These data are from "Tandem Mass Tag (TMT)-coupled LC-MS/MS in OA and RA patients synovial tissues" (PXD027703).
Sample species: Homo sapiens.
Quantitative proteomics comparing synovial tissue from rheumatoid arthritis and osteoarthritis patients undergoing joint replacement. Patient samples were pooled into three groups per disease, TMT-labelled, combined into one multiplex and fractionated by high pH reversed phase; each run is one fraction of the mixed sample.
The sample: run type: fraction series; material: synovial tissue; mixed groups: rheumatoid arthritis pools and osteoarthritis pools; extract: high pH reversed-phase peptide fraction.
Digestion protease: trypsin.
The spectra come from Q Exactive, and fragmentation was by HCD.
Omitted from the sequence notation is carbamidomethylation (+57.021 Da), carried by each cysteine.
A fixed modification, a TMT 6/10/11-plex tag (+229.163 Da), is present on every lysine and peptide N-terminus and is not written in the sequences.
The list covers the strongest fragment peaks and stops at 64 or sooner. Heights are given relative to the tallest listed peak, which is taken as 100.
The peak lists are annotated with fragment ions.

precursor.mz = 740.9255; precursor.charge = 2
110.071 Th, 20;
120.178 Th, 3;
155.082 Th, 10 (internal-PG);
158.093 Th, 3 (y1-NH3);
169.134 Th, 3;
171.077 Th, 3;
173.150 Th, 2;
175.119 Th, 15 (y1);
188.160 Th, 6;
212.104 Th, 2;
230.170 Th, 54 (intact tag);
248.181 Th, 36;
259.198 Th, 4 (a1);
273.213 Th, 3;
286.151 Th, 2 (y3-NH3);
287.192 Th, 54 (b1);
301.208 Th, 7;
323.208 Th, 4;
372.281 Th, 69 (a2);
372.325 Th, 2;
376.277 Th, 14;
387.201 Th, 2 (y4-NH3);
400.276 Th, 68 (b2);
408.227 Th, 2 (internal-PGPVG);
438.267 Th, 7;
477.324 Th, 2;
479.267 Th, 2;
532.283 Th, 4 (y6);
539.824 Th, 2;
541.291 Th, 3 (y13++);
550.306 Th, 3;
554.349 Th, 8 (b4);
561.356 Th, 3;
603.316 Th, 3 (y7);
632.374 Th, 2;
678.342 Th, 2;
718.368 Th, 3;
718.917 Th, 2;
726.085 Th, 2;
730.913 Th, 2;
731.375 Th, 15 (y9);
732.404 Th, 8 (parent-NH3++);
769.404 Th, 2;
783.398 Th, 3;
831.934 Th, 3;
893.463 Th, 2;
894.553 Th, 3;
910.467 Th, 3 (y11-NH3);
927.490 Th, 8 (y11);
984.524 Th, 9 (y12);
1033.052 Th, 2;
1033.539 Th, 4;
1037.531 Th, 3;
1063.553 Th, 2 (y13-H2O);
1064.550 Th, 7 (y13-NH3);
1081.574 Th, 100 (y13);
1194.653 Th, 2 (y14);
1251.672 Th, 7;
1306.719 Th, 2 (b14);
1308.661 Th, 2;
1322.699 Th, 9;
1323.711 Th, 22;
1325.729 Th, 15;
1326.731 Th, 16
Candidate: GIPGPVGAAGATGAR (prob. 99%)
Modifications: only the fixed ones
Formula: C61[13C]4H110N19[15N]O19
Calculated mass: 1479.8361 Da
Mass error: +0.3 ppm
Bonds covered: 8 of 14
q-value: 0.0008
Source protein: Collagen alpha-2(I) chain (COL1A2, P08123)
Position in protein: 328-342
Neutral mass: 1479.836 Da
Residues the ladder does not order: P5-V6, G7-A8, G10-A14